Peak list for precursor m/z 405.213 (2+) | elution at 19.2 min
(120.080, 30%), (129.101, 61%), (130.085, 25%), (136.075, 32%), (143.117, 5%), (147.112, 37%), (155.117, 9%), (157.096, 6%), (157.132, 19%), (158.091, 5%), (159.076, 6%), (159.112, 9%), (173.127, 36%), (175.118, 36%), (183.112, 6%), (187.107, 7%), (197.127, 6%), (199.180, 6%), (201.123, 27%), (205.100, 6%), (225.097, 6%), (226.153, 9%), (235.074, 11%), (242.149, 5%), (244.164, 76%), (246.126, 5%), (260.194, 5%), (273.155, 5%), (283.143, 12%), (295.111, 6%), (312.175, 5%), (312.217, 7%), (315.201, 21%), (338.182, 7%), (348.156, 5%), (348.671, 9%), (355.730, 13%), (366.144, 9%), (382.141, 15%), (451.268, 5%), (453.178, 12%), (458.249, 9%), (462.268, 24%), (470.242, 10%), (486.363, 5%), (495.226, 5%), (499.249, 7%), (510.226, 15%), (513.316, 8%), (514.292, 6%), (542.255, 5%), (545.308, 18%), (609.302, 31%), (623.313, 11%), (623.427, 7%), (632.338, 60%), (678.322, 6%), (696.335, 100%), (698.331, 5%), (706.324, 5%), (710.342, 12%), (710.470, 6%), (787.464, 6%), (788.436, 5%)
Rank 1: LSM(+15.99)FAPK
Conf.: 99%
Not ruled out: n/a
Formula: C37H60N8O10S
Backbone bonds with an ion: 6 of 6
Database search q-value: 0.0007
Protein match: TPX2 domain-containing protein (tpxl-1, G5EDE7)
Location: 136-142
Organism: Caenorhabditis elegans
Order not shown by the fragments: none
Fragment matches: 120.080 is imm F, 129.101 is y1-18, 130.085 is y1-17, 147.112 is y1, 173.127 is a2, 183.112 is b2-18, 201.123 is b2, 226.153 is y2-18, 235.074 is int(SM(+15.99)), 244.164 is y2, 295.111 is int(M(+15.99)F), 315.201 is y3, 348.156 is b3, 348.671 is y6^2, 366.144 is int(M(+15.99)FA), 382.141 is int(SM(+15.99)F), 453.178 is int(SM(+15.99)FA), 462.268 is y4, 495.226 is b4, 545.308 is y5-64, 609.302 is y5, 632.338 is y6-64, 678.322 is y6-18, 696.335 is y6

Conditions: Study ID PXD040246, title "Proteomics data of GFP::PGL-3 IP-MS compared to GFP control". The sample material stems from Caenorhabditis elegans. The sample: material: embryos; treatment: heat stress (26 °C); extract: GFP-Trap immunoprecipitation. The sample was digested using trypsin. Run on Orbitrap Exploris 480, fragmented with HCD.